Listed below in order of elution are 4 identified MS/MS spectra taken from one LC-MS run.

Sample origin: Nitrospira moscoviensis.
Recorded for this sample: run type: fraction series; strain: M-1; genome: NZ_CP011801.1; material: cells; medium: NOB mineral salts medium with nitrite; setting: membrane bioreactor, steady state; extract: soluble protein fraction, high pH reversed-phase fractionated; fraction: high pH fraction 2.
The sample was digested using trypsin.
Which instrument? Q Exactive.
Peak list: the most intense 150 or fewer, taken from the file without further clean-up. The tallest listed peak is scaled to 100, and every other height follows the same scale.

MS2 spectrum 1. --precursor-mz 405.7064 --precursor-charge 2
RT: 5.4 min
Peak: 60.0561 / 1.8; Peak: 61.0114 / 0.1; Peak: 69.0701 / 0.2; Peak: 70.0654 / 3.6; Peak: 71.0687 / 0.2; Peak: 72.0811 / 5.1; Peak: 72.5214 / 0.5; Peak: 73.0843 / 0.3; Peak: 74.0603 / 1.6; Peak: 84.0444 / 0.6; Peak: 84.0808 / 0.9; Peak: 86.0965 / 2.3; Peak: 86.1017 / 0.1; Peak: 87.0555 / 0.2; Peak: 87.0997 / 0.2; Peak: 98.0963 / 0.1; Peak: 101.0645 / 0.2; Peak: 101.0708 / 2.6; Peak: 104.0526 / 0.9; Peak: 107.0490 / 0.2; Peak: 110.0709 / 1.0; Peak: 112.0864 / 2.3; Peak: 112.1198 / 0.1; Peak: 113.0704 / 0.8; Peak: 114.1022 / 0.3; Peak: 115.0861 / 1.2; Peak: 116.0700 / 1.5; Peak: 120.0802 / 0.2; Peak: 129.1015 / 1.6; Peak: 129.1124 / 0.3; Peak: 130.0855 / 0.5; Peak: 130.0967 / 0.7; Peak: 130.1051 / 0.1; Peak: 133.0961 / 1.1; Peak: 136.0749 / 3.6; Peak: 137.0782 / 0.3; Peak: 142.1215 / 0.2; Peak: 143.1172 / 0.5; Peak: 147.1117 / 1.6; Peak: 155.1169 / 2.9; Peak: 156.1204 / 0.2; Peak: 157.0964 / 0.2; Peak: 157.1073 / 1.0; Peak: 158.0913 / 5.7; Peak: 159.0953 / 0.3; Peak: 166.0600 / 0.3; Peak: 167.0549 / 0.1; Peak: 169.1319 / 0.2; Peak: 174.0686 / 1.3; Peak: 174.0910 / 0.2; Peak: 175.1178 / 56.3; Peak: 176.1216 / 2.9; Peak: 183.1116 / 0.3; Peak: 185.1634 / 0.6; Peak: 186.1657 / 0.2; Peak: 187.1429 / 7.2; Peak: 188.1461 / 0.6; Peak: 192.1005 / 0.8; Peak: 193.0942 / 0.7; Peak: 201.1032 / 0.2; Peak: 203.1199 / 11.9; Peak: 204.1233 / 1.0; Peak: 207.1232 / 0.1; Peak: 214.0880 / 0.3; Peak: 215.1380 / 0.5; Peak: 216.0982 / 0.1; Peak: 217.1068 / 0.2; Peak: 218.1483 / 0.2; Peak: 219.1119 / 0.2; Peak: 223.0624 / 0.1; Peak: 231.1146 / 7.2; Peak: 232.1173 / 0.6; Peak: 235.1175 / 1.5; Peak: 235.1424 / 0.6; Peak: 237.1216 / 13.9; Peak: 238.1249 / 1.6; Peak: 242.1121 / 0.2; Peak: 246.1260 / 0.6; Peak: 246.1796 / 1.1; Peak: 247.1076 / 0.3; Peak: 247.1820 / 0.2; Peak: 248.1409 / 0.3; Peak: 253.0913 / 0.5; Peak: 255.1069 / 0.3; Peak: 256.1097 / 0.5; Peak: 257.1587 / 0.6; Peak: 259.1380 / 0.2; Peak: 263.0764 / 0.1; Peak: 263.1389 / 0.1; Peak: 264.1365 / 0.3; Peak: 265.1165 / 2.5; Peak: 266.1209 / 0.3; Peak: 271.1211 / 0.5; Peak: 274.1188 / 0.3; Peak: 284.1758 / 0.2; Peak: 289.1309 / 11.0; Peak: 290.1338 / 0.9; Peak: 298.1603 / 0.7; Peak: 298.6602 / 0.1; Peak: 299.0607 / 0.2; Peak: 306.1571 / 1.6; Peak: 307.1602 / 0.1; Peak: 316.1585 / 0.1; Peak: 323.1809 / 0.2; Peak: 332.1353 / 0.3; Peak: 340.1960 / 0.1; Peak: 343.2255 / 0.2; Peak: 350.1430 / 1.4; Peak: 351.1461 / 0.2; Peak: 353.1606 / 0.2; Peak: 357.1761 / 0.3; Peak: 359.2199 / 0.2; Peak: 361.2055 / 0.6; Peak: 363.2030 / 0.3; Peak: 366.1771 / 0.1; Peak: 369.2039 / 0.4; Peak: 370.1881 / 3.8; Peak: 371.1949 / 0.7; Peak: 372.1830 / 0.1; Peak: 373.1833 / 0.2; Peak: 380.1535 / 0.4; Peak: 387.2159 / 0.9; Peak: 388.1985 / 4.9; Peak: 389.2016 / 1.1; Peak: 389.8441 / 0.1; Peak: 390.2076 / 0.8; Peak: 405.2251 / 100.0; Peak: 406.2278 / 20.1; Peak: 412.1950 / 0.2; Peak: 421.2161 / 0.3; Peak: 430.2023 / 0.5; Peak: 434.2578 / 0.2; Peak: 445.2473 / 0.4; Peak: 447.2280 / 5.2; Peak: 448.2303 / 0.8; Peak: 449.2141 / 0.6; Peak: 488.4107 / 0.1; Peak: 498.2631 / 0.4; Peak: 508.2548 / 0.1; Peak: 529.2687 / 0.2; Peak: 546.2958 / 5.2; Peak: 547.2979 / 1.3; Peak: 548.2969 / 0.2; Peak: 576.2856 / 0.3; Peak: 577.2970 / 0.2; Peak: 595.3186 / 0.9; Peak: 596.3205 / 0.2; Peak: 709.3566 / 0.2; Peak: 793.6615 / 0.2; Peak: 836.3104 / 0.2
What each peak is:
175.1178: y1
447.2280: y5
546.2958: y6
709.3566: y7
265.1165: b2
421.2161: b4
157.1073: y1-H2O
158.0913: y1-NH3
259.1380: y2-NH3
316.1585: y3-NH3
373.1833: y4-NH3
430.2023: y5-NH3
529.2687: y6-NH3
247.1076: b2-H2O
74.0603: a1
237.1216: a2
129.1015: internal VG-CO
157.0964: internal VG
216.0982: internal GGT
235.1424: internal YV-CO
263.1389: internal YV
72.0811: imm(V)
112.0864: imm(R-NH3)
129.1124: imm(R)
136.0749: imm(Y)
73.0843: imm(V) isotope
137.0782: imm(Y) isotope
159.0953: y1-NH3 isotope
176.1216: y1 isotope
238.1249: a2 isotope
266.1209: b2 isotope
448.2303: y5 isotope
547.2979: y6 isotope
548.2969: y6 2nd isotope
Ranking:
- TYVGGGTR: very likely, 90%

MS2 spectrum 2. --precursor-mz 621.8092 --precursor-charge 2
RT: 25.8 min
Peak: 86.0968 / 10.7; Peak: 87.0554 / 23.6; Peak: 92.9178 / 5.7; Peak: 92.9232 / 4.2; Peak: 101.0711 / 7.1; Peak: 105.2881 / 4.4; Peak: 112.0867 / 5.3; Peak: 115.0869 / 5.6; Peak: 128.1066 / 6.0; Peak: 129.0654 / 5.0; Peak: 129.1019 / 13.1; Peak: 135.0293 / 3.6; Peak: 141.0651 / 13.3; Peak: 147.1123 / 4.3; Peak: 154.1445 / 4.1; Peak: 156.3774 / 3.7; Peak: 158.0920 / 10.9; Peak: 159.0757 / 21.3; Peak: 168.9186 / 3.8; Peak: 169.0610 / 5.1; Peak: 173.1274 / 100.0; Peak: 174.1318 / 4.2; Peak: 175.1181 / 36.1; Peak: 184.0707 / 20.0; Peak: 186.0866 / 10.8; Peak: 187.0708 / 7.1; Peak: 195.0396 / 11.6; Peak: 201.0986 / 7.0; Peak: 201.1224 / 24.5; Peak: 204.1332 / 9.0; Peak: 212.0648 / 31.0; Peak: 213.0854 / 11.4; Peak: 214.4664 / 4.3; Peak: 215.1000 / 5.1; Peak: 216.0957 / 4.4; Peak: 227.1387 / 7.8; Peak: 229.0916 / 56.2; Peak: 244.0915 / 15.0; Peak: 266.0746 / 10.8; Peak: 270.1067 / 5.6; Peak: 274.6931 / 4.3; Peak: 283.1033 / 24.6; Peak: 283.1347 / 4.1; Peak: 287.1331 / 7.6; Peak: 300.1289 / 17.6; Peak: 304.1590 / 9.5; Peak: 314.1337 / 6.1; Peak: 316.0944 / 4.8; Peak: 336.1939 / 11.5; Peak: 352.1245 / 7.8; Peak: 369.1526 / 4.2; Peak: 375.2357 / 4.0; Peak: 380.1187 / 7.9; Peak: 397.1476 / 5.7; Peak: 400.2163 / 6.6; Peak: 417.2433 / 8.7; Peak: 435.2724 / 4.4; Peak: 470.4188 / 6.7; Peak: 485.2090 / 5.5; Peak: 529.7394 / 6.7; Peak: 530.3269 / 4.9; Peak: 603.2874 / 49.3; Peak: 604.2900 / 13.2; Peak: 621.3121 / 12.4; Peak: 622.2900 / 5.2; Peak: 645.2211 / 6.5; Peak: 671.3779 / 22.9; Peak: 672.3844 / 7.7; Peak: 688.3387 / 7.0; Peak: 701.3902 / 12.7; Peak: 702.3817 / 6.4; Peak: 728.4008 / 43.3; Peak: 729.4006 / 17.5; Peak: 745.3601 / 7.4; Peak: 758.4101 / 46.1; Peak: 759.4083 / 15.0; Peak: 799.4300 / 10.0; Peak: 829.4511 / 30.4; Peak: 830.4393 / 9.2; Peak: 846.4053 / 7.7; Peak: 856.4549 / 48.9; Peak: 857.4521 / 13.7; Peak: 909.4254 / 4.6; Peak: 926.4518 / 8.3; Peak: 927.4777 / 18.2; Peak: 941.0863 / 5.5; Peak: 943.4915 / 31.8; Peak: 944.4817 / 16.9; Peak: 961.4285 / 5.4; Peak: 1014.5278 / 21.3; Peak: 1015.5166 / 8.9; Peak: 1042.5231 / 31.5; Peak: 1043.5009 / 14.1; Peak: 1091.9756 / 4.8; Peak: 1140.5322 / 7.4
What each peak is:
175.1181: y1
304.1590: y2
417.2433: y3
530.3269: y4
701.3902: y6
758.4101: y7
829.4511: y8
943.4915: y9
1014.5278: y10
229.0916: b2
300.1289: b3
485.2090: b5
158.0920: y1-NH3
287.1331: y2-NH3
400.2163: y3-NH3
212.0648: b2-NH3
283.1033: b3-NH3
397.1476: b4-NH3
87.0554: a1
201.0986: a2
186.0866: internal AGG
86.0968: imm(L/I)
112.0867: imm(R-NH3)
759.4083: y7 isotope
Ranking:
- NNANAGGNILER: near certain, 99%

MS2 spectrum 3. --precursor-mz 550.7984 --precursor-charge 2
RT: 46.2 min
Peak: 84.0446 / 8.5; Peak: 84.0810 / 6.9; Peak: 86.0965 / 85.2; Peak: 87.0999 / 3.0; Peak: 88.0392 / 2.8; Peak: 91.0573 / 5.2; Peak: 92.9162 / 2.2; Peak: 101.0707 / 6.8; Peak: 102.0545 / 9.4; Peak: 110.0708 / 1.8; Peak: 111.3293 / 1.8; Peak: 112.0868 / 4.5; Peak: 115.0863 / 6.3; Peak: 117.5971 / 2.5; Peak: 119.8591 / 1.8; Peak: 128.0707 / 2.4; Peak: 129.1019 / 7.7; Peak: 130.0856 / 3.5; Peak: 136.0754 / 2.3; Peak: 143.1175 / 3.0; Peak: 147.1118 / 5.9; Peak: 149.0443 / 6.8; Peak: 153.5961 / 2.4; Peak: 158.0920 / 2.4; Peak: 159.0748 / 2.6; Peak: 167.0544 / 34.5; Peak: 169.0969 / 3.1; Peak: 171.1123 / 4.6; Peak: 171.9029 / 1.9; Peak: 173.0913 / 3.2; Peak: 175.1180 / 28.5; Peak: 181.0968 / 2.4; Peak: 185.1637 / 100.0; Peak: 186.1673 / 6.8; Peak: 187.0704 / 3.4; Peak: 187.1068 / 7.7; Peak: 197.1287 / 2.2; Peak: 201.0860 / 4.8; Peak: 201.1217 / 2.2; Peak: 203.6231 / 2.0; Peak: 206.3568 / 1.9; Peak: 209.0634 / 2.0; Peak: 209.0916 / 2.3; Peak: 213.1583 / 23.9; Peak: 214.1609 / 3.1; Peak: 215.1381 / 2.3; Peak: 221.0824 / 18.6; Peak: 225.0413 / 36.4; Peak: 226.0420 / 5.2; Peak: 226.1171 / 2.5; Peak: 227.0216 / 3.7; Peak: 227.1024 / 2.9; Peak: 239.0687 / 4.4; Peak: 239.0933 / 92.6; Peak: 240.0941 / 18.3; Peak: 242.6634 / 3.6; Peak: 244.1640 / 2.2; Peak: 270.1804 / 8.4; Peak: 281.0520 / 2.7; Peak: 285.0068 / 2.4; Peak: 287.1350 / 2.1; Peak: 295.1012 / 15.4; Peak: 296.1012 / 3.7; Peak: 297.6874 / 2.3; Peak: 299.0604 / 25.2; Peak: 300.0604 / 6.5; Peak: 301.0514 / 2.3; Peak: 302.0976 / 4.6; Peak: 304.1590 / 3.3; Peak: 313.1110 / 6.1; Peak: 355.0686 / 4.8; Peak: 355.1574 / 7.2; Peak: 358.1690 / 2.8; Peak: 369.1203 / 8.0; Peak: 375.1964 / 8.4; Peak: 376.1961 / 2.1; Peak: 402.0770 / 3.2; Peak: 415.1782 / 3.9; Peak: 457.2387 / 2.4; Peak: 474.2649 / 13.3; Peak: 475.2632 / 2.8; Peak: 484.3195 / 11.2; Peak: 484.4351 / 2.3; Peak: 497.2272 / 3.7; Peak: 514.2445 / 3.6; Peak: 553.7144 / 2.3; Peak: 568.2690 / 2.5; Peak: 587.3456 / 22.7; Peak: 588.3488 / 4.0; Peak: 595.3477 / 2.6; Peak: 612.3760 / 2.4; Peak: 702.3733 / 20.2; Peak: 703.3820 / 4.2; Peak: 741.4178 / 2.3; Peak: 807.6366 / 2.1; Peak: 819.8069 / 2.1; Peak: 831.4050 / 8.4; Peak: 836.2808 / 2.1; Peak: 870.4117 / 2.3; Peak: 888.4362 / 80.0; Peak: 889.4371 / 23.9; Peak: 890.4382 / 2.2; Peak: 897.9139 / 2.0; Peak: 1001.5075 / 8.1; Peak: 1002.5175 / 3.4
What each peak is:
175.1180: y1
304.1590: y2
375.1964: y3
474.2649: y4
587.3456: y5
702.3733: y6
831.4050: y7
888.4362: y8
1001.5075: y9
213.1583: b2
270.1804: b3
514.2445: b5
158.0920: y1-NH3
287.1350: y2-NH3
358.1690: y3-NH3
457.2387: y4-NH3
185.1637: a2
143.1175: internal LG-CO
159.0748: internal GE-CO
171.1123: internal LG
173.0913: internal AE-CO
187.0704: internal GE
201.0860: internal AE
302.0976: internal GED
415.1782: internal LGED
84.0446: imm(E-H2O)
86.0965: imm(L/I)
88.0392: imm(D)
102.0545: imm(E)
112.0868: imm(R-NH3)
87.0999: imm(L/I) isotope
186.1673: a2 isotope
214.1609: b2 isotope
376.1961: y3 isotope
588.3488: y5 isotope
703.3820: y6 isotope
889.4371: y8 isotope
890.4382: y8 2nd isotope
1002.5175: y9 isotope
Ranking:
- VLGEDIVAER: near certain, 99%

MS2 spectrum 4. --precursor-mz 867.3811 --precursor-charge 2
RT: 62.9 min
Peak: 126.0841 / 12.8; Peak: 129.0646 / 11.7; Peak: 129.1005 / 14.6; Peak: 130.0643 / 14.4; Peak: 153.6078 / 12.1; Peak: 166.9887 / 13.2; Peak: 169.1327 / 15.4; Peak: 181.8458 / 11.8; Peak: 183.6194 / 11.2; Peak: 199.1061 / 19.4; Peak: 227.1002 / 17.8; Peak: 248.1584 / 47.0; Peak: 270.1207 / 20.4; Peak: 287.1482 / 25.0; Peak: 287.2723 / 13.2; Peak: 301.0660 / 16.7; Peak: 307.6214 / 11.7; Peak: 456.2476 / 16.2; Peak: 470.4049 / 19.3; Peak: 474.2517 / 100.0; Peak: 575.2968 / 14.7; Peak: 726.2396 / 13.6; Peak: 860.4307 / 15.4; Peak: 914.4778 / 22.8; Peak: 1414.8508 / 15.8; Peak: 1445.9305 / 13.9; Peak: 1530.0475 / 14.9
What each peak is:
248.1584: y2
474.2517: y4
575.2968: y5
914.4778: y8
129.1005: y1-H2O
456.2476: y4-H2O
287.1482: a2
199.1061: internal TP
Ranking:
- QWMDDGSPELTPETK: very likely, 90%